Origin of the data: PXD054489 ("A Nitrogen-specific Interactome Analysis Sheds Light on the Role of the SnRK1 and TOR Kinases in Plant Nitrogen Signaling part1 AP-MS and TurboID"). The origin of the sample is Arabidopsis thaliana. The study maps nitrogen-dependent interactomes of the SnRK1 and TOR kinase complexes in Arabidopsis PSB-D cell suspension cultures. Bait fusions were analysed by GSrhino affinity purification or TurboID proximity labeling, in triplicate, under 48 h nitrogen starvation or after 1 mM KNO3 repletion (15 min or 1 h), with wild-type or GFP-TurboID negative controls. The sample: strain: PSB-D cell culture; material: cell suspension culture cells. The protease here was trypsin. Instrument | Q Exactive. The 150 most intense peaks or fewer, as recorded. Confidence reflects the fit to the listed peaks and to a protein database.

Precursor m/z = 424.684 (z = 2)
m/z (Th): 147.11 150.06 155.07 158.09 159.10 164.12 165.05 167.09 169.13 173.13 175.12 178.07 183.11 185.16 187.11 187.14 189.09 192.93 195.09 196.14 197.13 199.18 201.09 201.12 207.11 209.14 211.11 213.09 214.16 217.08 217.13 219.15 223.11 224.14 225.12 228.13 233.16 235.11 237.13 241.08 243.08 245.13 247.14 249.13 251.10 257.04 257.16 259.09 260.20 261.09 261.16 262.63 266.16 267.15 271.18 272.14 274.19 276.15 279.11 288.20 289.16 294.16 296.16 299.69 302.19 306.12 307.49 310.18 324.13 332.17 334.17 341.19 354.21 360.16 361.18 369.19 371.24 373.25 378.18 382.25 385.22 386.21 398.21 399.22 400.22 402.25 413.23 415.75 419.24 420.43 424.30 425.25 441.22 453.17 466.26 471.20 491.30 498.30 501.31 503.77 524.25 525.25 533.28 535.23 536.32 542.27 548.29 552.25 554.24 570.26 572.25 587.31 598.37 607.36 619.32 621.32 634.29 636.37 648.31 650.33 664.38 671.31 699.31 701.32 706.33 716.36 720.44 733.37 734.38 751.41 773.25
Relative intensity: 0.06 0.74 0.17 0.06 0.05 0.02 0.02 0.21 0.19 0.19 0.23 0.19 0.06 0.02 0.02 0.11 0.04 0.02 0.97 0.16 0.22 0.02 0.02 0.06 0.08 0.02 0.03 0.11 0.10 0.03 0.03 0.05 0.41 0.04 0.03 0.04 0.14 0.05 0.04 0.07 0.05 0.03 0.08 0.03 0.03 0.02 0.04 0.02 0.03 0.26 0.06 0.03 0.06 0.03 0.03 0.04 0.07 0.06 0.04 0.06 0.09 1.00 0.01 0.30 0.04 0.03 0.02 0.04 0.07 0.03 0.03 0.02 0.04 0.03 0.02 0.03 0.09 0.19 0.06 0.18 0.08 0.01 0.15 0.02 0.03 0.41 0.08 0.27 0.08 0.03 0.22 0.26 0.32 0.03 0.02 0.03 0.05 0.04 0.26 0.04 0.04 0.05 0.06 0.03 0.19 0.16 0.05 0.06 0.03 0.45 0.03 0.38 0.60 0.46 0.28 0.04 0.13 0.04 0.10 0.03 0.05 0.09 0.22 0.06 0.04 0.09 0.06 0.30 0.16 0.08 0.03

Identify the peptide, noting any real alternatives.
  GHVFEEM [90%]

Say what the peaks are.
150.06 y1
195.09 b2
261.09 y2-H2O
266.16 a3
276.15 b3-H2O
294.16 b3
413.23 a4
441.22 b4
542.27 a5
570.26 b5
671.31 a6
699.31 b6

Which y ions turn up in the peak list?
y1.

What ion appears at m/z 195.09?
m/z 195.09 = b2; the first 2 residues (GH), charge 1+.

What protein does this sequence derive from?
Elongation factor 2 (LOS1, Q9ASR1), residues 753 to 759; number of other genes with the same peptide: 6.

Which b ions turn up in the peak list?
b2, b3, b4, b5 and b6.